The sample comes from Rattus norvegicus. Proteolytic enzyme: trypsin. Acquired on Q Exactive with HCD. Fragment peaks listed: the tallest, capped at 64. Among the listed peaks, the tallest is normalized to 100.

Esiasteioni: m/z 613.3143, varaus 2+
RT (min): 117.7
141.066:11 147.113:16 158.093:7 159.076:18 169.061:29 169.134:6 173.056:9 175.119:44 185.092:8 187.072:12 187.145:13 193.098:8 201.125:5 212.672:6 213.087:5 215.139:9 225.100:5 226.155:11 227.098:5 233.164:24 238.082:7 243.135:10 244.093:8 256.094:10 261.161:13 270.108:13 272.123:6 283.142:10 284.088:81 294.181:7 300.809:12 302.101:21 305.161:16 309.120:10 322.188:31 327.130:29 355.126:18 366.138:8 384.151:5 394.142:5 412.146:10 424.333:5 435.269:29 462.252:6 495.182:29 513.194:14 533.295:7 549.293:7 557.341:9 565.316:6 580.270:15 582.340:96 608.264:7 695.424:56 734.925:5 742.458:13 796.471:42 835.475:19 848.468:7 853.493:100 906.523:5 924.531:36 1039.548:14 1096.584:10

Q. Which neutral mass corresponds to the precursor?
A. In daltons, 1224.614, from (m/z − 1.00728) × 2.

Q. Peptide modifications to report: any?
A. No modifications to list.

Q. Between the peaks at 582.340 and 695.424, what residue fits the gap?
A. Subtraction gives 113.084, which matches the residue mass of leucine or isoleucine (L/I) (113.084).

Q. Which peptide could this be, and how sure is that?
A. EGDAGTIFLFR (prob. 99%)

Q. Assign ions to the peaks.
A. 853.493 -> y7+, 582.340 -> y4+, 284.088 -> b3-H2O+, 695.424 -> y5+, 175.119 -> y1+, 796.471 -> y6+, 924.531 -> y8+, 322.188 -> y2+, 169.061 -> b2-H2O+, 435.269 -> y3+, 233.164 -> int IF-CO, 302.101 -> b3+, 835.475 -> y7-H2O+, 355.126 -> b4-H2O+, 159.076 -> a2+, 305.161 -> y2-NH3+, 513.194 -> b6-H2O+, 1039.548 -> y9+, 187.145 -> int TI-CO, 261.161 -> int IF, 187.072 -> b2+, 412.146 -> b5-H2O+, 1096.584 -> y10+, 215.139 -> int TI, 173.056 -> int GD, 244.093 -> int GDA, 158.093 -> y1-NH3+, 565.316 -> y4-NH3+, 906.523 -> y8-H2O+

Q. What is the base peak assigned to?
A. The peak at m/z 853.493 belongs to y7+, i.e. the last 7 residues (GTIFLFR), charge 1+.

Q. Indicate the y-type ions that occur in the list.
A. y1, y2, y3, y4, y5, y6, y7, y8, y9 and y10.

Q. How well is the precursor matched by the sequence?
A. Expected m/z 613.3142; deviation +0.1 ppm.